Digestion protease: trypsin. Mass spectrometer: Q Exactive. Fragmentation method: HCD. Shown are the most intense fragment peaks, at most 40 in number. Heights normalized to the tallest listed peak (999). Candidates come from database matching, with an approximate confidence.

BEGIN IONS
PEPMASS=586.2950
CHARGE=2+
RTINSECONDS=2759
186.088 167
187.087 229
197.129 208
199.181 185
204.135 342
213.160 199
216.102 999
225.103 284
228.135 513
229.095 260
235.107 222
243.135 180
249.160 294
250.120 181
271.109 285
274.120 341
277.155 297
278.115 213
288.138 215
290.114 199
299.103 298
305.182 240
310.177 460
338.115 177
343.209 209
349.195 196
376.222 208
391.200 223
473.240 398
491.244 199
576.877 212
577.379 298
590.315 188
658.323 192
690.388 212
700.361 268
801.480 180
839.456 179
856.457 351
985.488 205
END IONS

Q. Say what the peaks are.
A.
ion	m/z
y2+ +YK	310.177
y3+ +Y	473.240
y5+ +LN	700.361
y7+ +GV	856.457
a2+	288.138

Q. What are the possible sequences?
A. WEGVLNYYK [99%]